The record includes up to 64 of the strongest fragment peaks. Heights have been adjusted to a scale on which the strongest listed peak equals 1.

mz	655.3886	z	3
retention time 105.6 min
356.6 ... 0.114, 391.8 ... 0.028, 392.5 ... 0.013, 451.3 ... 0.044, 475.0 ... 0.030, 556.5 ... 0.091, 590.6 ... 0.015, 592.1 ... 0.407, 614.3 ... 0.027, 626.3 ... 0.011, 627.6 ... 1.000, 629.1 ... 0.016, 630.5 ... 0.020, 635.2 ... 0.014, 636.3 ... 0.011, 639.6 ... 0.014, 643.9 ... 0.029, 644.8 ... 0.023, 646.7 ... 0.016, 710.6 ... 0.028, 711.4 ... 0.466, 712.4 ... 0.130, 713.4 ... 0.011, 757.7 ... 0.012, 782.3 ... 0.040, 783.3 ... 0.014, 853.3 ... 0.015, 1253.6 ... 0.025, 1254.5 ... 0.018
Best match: [TMTpro]-IFQAALYAAPYK[TMTpro] (confident, 99%)
Precursor error: +0.6 ppm; Intensity explained: 91%; Backbone bonds with an ion: 6 of 11; Stretches of unproven order: I1-L6
Interpreted peaks: 627.6 b(9)++ | 711.4 y(3) | 592.1 b(8)++ | 712.4 y(3) isotope | 356.6 y(3)++ | 556.5 b(7)++ | 451.3 y(1) | 782.3 y(4) | 475.0 b(6)++ | 391.8 y(4)++ | 614.3 y(2) | 1253.6 b(9) | 1254.5 b(9) isotope | 783.3 y(4) isotope

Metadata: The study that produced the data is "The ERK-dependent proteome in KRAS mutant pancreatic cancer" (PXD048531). Species sampled: Homo sapiens. Conditions of this sample: material: cultured cells; health: pancreatic ductal adenocarcinoma (KRAS mutant); extract: total peptides (global proteome); multiplexed conditions: SCH772984 1 uM vs vehicle (DMSO), 1 h and 24 h; fraction: 15. Protein cleavage by trypsin. MS instrument: Orbitrap Fusion Lumos | fragmentation: CID. Low-resolution MS/MS; allow 0.5 m/z on fragment masses.